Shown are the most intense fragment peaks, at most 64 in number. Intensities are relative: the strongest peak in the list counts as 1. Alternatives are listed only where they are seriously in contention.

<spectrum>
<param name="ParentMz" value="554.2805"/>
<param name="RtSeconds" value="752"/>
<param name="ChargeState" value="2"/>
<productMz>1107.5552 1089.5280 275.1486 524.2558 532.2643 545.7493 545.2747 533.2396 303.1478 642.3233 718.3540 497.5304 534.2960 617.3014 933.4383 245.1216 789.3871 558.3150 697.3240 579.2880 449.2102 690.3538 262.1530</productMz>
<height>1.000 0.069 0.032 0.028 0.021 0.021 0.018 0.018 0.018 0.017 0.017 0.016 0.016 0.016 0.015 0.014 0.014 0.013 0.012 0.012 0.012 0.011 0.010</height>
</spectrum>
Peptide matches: {"RYETPAQSR": "fairly confident"}
Formula: C46H74N16O16
Error: -0.4 ppm
Share of listed intensity explained: 81%
Bonds covered: 4 of 8
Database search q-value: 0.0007
Protein: Oligoendopeptidase F (CCNA_03422, A0A0H3CEW3)
Residues: 249-257
Organism: Caulobacter vibrioides
Neutral mass: 1106.546 Da
Stretches of unproven order: R1-E3, T4-A6
Peaks accounted for: 262.15 [y2]; 449.21 [b3]; 718.35 [b6]; 933.44 [b8]; 245.12 [y2-NH3]; 642.32 [y6-NH3]; 303.15 [b2-NH3]; 533.24 [b4-NH3]; 690.35 [a6]; 545.27 [prec-H2O(2+)]; 1107.56 [prec]

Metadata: Source species: Caulobacter vibrioides NA1000. Experimental condition: strain: NA1000; material: whole cells. Protein cleavage by trypsin. Instrument of acquisition: timsTOF Pro.